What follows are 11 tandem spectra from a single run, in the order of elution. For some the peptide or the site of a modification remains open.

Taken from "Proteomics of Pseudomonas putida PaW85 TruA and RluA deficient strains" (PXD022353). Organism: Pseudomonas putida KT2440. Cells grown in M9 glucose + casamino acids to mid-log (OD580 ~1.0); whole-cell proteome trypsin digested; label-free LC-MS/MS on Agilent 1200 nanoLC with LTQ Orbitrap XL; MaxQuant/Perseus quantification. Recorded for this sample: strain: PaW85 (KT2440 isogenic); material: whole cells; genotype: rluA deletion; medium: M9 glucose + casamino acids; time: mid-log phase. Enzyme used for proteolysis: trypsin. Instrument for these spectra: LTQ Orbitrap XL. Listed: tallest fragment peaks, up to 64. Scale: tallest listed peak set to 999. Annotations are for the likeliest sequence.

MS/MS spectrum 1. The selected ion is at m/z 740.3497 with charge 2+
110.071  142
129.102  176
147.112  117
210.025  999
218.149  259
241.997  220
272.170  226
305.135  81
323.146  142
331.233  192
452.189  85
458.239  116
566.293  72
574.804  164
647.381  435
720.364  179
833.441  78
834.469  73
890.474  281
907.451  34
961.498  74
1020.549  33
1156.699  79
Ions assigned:
272.170  y2
458.239  y4
720.364  y6
833.441  y7
890.474  y8
961.498  y9
Likeliest peptide: SSDNNAGLYVGEPR as its M+1 isotope (prob. 0.45) / SSDNNAGIYVGEPR as its M+1 isotope (prob. 0.45)

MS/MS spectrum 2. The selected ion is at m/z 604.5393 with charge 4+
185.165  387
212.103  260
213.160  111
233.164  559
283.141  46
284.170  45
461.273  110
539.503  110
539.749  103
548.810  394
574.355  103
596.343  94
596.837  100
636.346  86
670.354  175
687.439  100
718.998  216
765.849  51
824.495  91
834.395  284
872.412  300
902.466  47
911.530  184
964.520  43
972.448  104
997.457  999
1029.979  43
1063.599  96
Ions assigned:
233.164  a2
283.141  int(PNA)
284.170  y2
539.503  y21++++
539.749  y21++++ isotope
670.354  y6
718.998  y21+++
765.849  y14++
872.412  y17++
972.448  y19++
Likeliest peptide: FLPNAEGGVGERN[Deamidated]GVSC[Carbamidomethyl]GSIEHK (prob. 0.40) / FLPNAEGGVGERN[Deamidated]GVSC[Carbamidomethyl]GSLEHK (prob. 0.40)

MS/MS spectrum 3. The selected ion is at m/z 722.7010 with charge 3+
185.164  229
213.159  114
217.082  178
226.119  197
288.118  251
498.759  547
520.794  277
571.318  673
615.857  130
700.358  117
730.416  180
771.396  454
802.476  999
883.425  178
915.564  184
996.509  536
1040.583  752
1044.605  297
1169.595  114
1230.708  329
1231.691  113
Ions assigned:
217.082  b2
226.119  int(PQ)
288.118  b3
498.759  y9++
571.318  y5
700.358  y6
771.396  y7
996.509  y9
1169.595  b11
Likeliest peptide: TDALNWKPAATPQAEPIEGR as its M+1 isotope (prob. 0.85)
PTMs: none; Chemical formula: C95H149N27O31; Bonds covered: 6 of 19; Residues whose order the peaks leave open: T1-D2, L4-T11, P12-Q13, P16-R20

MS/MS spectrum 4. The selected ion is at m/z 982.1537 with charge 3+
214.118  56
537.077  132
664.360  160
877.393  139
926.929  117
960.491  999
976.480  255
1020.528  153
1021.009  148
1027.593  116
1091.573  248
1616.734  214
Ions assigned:
664.360  y12++
877.393  b15++
926.929  b16++
1091.573  y10
1616.734  b14
Likeliest peptide: GMYLLEEDTREAAHHVQLM[Oxidation]GSGTILR as its M+1 isotope (prob. 0.60)

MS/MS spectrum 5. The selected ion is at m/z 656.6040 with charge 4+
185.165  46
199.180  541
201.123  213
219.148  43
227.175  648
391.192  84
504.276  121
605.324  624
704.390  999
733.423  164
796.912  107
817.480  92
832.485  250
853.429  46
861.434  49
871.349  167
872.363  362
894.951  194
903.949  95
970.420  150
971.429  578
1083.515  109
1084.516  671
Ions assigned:
391.192  y3
504.276  y4
605.324  y5
704.390  y6
817.480  y7
894.951  b17-NH3++
Likeliest peptide: KTVVDGIAHIHASFNNTIVTITDR as its M+1 isotope (prob. 0.40) / KTVVDGIAHIHASFN[Deamidated]NTIVTITDR (prob. 0.10) / KTVVDGIAHIHASFNN[Deamidated]TIVTITDR (prob. 0.10)

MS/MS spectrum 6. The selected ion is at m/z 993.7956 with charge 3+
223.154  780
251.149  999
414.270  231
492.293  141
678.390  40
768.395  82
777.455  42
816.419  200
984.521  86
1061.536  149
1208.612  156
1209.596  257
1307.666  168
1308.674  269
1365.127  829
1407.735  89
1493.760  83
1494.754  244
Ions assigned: no assignments
Likeliest peptide: no confident match

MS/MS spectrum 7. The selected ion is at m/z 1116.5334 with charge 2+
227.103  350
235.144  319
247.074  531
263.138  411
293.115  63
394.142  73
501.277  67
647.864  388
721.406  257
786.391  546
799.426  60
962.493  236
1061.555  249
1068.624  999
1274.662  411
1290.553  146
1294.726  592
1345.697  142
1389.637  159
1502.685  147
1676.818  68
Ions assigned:
235.144  a2
263.138  b2
799.426  y6
962.493  y7
1061.555  y8
1274.662  y11
1345.697  y12
1676.818  y15
Likeliest peptide: VYYEDTDAGGVVYYVNYLK as its M+1 isotope (prob. 0.90)
PTMs: none; Chemical formula: C105H147N21O33; Bonds covered: 7 of 18; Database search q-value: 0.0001; Residues whose order the peaks leave open: V1-Y2, Y3-E4, D5-D7, G9-V11, Y14-K19

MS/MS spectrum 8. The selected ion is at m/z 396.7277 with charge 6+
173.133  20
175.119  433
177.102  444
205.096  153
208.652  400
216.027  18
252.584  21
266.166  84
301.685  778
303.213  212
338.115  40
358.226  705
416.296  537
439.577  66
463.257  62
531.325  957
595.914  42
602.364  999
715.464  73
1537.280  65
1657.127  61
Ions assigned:
175.119  y1
208.652  y3++
301.685  y5++
303.213  y2
358.226  y6++
416.296  y3
602.364  y5
Likeliest peptide: APQIPVVQN[Deamidated]VTAAIAADLDALKR (prob. 0.35) / APQ[Deamidated]IPVVQNVTAAIAADLDALKR (prob. 0.10) / APQIPVVQ[Deamidated]NVTAAIAADLDALKR (prob. 0.10)

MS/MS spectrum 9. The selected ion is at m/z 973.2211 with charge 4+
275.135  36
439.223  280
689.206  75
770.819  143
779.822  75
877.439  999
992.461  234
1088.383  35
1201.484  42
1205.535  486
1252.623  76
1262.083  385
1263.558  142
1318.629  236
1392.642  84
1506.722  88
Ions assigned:
439.223  y8++
877.439  y8
992.461  y9
1205.535  b20++
1252.623  y11
1262.083  b21++
1318.629  b22++
Likeliest peptide: NRLEQSDVMTWLEGNRDSYDLIFIDPPTFSNSK as its M+2 isotope (prob. 0.50) / NRLEQSDVM[Oxidation]AWLEANRDSYDLIFIDPPTFSNSK as its M+2 isotope (prob. 0.10)

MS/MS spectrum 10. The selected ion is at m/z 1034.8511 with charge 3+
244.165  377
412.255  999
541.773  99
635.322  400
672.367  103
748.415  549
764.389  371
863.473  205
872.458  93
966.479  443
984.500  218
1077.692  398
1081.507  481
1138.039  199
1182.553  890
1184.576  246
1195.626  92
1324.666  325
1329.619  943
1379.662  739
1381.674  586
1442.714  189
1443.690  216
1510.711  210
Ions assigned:
541.773  b9++
764.389  y8
863.473  y9
1195.626  b10
1324.666  b11
1379.662  y14
1381.674  b12
1510.711  y15
Likeliest peptide: QQC[Carbamidomethyl]ARPIEVIEGPLMN[Deamidated]GMNVVGDLFGAGK as its M+1 isotope (prob. 0.75) / QQC[Carbamidomethyl]ARPIEVIEGPLMNGMN[Deamidated]VVGDLFGAGK as its M+1 isotope (prob. 0.10)

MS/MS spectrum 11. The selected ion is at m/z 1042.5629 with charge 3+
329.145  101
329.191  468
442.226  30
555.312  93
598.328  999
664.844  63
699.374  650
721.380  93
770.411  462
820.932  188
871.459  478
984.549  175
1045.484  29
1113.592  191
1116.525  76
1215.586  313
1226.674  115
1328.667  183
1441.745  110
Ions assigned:
329.145  int(QAE)
329.191  y3
442.226  int(LQAE)
598.328  y6
699.374  y7
770.411  y8
871.459  y9
984.549  y10
1113.592  y11
1226.674  y12
Likeliest peptide: M[Oxidation]GTGVDELLEAVLLQAEILELTATPTAPGR as its M+1 isotope (prob. 0.85)
PTMs: oxidation on M1; Chemical formula: C136H230N34O47S; Bonds covered: 8 of 29; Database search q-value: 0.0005; Residues whose order the peaks leave open: M1-I18, P25-A27, P28-R30